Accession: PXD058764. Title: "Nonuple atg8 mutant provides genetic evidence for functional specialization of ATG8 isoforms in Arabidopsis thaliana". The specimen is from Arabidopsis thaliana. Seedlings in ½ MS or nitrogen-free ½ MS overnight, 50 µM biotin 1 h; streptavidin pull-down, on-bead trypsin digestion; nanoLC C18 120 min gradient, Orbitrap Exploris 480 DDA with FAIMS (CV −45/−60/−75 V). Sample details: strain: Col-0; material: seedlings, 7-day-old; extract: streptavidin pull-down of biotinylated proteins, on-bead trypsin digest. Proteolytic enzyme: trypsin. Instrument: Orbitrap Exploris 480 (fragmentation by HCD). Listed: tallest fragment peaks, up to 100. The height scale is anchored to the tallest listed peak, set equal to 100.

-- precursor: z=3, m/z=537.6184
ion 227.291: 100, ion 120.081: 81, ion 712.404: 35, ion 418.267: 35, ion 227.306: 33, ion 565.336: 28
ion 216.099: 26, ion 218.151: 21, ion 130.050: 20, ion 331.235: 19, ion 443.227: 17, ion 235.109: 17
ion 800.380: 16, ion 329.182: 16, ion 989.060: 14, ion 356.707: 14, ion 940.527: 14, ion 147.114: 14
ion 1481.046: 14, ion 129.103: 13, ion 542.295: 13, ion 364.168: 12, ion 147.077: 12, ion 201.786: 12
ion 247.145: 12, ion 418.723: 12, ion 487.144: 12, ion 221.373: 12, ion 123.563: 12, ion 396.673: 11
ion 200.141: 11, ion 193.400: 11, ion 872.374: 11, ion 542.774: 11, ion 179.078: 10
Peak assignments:
- y1, 147.114
- y2, 218.151
- y3, 331.235
- y4, 418.267
- y5, 565.336
- y6, 712.404
- y6^2, 356.707
- y8, 940.527
- b2, 216.099
- b3, 329.182
- b4, 443.227
- b5, 542.295
- b7, 800.380
- y1-H2O, 129.103
- y2-H2O, 200.141
- internal FS, 235.109
- internal VF, 247.145
- immonium F, 120.081
Rank 1: TNLNVEEVFFSIAK (secure, 99%)
Modified residues: none | Theoretical neutral mass: 1609.8352 Da | Precursor error: -1.1 ppm | Bond coverage: 12 of 13 | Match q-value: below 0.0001 | Order not shown by the fragments: T1-N2